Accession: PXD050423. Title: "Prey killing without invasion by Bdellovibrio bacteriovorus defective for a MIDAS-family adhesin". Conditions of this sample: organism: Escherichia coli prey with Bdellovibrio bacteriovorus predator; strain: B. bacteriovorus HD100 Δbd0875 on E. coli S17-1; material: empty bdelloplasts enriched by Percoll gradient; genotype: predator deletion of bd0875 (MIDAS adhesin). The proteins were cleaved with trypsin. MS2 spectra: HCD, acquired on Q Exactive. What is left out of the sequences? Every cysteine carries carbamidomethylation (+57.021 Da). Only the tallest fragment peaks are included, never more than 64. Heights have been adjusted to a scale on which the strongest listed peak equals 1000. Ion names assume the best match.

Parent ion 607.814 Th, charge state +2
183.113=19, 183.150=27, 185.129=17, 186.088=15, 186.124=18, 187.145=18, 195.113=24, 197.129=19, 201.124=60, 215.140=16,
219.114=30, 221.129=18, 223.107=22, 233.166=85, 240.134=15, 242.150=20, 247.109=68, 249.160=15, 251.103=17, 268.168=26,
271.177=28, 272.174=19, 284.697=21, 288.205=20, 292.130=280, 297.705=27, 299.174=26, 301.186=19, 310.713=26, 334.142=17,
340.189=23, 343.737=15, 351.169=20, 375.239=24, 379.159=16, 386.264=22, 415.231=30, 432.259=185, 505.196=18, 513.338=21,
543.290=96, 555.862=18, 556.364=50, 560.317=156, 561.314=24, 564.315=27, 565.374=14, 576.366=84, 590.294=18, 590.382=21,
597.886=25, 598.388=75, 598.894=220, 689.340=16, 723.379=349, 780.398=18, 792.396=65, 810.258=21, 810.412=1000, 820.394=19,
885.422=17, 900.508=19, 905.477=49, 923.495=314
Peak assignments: 288.205 [y2 +LR], 375.239 [y3 +S], 432.259 [y4 +G], 560.317 [y5 +Q], 723.379 [y6 +Y], 810.412 [y7 +S], 923.495 [y8 +L], 292.130 [b3 +SGF], 271.177 [y2-NH3], 415.231 [y4-NH3], 543.290 [y5-NH3], 792.396 [y7-H2O], 905.477 [y8-H2O], 183.113 [internal LS-H2O], 186.088 [internal QG], 201.124 [internal LS], 223.107 [internal SY-CO], 251.103 [internal SY], 379.159 [internal SYQ]
ID: SGFLSYQGSLR
Confidence: confident, 99%
Chemical formula: C54H83N15O17
Calculated mass: 1213.6091 Da
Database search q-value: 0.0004
Precursor neutral mass: 1213.613 Da
Residues whose order the peaks leave open: S1-F3, L10-R11